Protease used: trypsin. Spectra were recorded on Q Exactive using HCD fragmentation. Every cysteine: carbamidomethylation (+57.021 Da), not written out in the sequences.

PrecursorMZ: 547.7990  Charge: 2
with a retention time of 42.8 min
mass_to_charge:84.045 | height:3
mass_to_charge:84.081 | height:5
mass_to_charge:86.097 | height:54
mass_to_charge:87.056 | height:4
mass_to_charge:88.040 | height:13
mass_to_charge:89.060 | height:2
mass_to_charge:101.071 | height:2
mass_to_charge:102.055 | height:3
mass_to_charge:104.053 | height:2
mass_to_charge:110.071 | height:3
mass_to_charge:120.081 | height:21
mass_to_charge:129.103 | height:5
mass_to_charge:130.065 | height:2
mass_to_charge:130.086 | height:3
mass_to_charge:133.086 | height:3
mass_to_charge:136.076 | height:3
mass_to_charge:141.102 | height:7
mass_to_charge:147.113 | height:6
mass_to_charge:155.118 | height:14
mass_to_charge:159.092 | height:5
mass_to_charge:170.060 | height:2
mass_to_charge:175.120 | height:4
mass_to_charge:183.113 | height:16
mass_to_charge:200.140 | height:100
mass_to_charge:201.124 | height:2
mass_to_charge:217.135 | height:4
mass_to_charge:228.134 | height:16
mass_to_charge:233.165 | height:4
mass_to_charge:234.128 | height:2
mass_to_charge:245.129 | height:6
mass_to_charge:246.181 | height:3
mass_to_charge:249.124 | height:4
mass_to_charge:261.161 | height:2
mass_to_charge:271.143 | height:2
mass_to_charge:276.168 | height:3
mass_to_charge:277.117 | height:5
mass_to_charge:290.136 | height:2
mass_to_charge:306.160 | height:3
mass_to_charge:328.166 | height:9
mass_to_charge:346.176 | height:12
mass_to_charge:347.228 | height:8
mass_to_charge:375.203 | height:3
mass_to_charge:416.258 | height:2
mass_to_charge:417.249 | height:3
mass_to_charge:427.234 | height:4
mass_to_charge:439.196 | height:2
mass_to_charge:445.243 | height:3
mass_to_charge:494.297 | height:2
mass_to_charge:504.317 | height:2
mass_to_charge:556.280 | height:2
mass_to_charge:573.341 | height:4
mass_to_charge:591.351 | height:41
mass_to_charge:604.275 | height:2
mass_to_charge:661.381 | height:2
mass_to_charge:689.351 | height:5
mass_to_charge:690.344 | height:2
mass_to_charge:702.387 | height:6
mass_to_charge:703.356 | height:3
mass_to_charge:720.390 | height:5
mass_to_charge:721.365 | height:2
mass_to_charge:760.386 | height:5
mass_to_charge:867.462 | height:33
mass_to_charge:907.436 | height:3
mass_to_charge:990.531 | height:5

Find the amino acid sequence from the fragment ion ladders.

The precursor sits at m/z 547.7990 with charge 2+, so the neutral mass is 1093.583 Da.

y series, C-terminal residue first, counted from water plus a proton (19.018):
y1 147.113: +128.095 = K
y2 246.181: +99.068 = V
y3 347.228: +101.047 = T
y4 494.297: +147.069 = F
y5 591.351: +97.054 = P
y6 720.390: +129.039 = E
y7 867.462: +147.072 = F
Remainder from the last y ion to MH+: 227.13 = a gap consistent with A + R, or L/I + N, or Q + V

The b ions, taken from the N-terminus, build up from a proton (1.007):
b2 228.134: +227.127 = a gap consistent with A + R, or L/I + N, or Q + V
b3 375.203: +147.069 = F

That gives (227.127 Da)FEPFTVK; these steps do not settle the rest.

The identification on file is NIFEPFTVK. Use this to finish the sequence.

227.127 Da is NI, whose residues add up to 227.127.
Total: 1093.581 Da calculated, 1093.583 Da from the precursor.

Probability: 99%
Ions assigned:
a2 200.140
Imm-L/I 86.097
y5 591.351
y7 867.462
Imm-F 120.081
internal TV-H2O 183.113
b2 228.134
internal PFT 346.176
internal PFT-H2O 328.166
y3 347.228
y6-H2O 702.387
internal PF 245.129
y1 147.113
Imm-K-NH3 84.081
y1-H2O 129.103
internal FE 277.117
y6 720.390
a1 87.056
internal IF-CO 233.165
internal PF-CO 217.135
y5-H2O 573.341
internal FT 249.124
y1-NH3 130.086
y2 246.181
Imm-E-H2O 84.045
Imm-E 102.055
b3 375.203
internal PFTV 445.243
internal TV 201.124
y4 494.297
internal IF 261.161